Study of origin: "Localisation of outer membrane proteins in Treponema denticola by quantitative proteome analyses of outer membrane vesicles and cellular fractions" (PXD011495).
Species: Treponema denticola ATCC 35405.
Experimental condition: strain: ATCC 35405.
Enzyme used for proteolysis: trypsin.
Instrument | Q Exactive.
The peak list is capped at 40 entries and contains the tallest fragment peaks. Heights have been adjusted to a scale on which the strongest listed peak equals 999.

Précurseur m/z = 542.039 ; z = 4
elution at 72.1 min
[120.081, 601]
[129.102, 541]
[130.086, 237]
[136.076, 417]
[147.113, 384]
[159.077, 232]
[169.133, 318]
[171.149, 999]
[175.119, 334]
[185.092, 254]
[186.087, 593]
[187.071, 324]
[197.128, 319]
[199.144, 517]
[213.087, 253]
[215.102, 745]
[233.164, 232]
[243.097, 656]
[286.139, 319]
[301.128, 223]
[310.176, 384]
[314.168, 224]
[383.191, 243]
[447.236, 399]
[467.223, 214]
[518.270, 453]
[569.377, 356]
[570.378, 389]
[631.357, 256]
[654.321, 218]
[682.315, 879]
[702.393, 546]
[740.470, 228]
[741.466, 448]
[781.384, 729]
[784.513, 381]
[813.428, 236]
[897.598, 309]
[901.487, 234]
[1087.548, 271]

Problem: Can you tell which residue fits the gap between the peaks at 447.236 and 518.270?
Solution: The spacing comes out at 71.034. That corresponds to alanine (A), residue mass 71.037.

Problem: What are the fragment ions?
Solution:
mz,ion
147.11,y1 +K
310.18,y2 +Y
447.24,y3 +H
518.27,y4 +A
631.36,y5 +I
702.39,y6 +A
901.49,y8 +AQ
1087.55,y10 +DA
467.22,b4
682.32,b7 +SGA
781.38,b8 +V
129.10,y1-H2O
130.09,y1-NH3
813.43,y7-NH3
654.32,a7
286.14,VDA internal
314.17,VVD internal
136.08,Imm-Y

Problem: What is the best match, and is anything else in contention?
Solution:
  LSHESGAVVVVDAAQAIAHYK (prob. 0.99)

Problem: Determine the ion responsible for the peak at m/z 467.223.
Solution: m/z 467.223 corresponds to b4, i.e. the first 4 residues (LSHE), charge 1+.